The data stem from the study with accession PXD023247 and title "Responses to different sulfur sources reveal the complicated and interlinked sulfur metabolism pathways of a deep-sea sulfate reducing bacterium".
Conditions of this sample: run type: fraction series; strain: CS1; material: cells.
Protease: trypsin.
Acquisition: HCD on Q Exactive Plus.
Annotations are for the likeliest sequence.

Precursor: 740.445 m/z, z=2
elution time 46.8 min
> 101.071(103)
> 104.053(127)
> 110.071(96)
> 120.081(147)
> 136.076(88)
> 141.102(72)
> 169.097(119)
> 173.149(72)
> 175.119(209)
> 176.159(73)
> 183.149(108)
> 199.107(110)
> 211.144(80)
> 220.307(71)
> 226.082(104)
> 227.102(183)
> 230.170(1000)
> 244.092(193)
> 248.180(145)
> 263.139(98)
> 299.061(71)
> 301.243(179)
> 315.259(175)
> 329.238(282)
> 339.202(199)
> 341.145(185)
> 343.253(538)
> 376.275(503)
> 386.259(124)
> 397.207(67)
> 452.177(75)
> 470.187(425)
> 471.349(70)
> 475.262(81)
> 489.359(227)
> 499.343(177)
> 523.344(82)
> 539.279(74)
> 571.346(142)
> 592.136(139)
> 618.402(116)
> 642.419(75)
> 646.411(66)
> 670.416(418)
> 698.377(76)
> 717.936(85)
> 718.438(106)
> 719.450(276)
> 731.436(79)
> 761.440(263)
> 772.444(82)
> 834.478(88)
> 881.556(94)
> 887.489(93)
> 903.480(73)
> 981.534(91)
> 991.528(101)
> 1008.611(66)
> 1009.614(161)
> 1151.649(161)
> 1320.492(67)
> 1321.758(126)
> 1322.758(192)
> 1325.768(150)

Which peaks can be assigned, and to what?
376.275	y1 +K(+229.16)
489.359	y2 +L
618.402	y3 +E
719.450	y4 +T
834.478	y5 +D
981.534	y6 +F
1151.649	y8 +GL
329.238	b1 +(+229.16)-V
386.259	b2 +G
499.343	b3 +L
646.411	b4 +F
761.440	b5 +D
991.528	b7 +TE
301.243	a1
471.349	a3
731.436	parent-H2O²⁺
120.081	Imm-F
230.170	cleaved tag

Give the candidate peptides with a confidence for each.
(+229.16)-VGLFDTELK(+229.16) (0.99)

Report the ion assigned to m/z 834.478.
The peak at m/z 834.478 is assigned to y5, which represents the last 5 residues (DTELK), charge 1+.

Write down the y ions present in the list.
y1, y2, y3, y4, y5, y6 and y8.

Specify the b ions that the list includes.
b1, b2, b3, b4, b5 and b7.

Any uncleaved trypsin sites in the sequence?
Missed cleavages: none.